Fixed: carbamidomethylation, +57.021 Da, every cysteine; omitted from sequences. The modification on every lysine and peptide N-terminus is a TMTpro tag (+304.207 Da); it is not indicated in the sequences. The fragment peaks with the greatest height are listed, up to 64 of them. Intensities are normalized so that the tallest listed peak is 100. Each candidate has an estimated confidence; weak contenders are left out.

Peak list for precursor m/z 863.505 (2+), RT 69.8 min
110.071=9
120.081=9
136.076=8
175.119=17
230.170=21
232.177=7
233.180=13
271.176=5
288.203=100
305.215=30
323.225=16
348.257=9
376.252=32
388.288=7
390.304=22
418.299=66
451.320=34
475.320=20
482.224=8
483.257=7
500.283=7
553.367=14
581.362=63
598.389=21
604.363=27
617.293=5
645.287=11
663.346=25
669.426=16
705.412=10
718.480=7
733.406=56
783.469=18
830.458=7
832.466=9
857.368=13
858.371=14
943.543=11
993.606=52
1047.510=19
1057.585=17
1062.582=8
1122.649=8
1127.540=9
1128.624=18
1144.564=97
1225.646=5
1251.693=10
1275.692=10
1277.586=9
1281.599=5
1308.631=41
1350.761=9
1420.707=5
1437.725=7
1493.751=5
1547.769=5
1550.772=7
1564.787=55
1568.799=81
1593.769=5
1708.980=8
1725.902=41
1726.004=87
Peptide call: AVEEPLNAFK (prob. 99%)
Modifications: only the fixed ones
Calculated mass: 1724.9958 Da
Intensity explained: 41%
Precursor neutral mass: 1724.995 Da
Matched peaks: 1726.004 is prec; 581.362 is y2-NH3; 733.406 is b4; 993.606 is y6; 451.320 is y1; 376.252 is b1; 305.215 is tag ion; 604.363 is b3; 598.389 is y2; 475.320 is b2; 783.469 is y4; 1128.624 is b8; 1057.585 is b7; 669.426 is y3; 943.543 is b6; 705.412 is a4; 1275.692 is b9; 1251.693 is y8; 348.257 is a1; 1350.761 is y9; 120.081 is immonium F; 1122.649 is y7; 830.458 is b5
Likely co-fragmented peptide: LYPPSAEYPDLR [z=2] - 175.119 is y1; 288.203 is y2; 500.283 is y4; 663.346 is y5; 1047.510 is y9; 1062.582 is b7; 1144.564 is y10; 1225.646 is b8; 1437.725 is b10

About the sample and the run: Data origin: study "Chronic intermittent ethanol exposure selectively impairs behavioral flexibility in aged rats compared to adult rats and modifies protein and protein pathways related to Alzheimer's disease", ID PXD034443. The sample originates from Rattus norvegicus. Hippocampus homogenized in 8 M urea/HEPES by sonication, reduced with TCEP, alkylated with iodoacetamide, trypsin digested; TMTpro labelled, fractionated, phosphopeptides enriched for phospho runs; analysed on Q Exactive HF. Sample conditions: material: hippocampus; time: aged (70 weeks old at start); tmt mix: ethanol gavage and water gavage rats; fraction: 3. Protein digestion was performed with trypsin. The instrument used was Q Exactive HF.